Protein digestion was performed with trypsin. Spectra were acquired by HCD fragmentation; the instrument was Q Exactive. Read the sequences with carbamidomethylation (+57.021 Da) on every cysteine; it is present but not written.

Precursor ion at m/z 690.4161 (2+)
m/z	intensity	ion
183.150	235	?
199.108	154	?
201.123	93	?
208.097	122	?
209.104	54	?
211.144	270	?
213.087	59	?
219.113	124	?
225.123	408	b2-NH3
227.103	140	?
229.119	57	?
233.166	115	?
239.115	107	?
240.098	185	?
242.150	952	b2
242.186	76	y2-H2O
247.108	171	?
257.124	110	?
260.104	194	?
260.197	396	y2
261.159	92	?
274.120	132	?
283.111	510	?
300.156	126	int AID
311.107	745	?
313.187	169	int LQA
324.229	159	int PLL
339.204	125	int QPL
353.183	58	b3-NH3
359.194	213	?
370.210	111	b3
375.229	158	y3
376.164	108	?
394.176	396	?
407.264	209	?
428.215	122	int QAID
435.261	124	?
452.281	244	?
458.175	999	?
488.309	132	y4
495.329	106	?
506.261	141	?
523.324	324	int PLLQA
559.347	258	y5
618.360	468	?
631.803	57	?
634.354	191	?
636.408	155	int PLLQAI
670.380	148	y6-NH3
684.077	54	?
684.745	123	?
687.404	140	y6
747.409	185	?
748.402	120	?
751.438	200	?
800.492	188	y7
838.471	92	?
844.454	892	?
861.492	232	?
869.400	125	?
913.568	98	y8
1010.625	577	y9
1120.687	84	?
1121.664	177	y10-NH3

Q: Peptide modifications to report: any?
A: No modifications to list.

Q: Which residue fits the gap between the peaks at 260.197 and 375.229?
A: That is a gap of 115.032, so it matches aspartate (D) (residue mass 115.027).

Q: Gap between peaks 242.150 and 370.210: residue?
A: The two peaks differ by 128.060; this matches glutamine (Q), residue mass 128.059.

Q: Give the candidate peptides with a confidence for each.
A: LQQPLLQAIDLK
Reliability: very strong, 99%
Next best: none in contention

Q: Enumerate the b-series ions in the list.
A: b2 and b3.

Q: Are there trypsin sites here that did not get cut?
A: No site was missed.

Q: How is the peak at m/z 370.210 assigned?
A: For m/z 370.210, the assignment is b3: the first 3 residues (LQQ), charge 1+.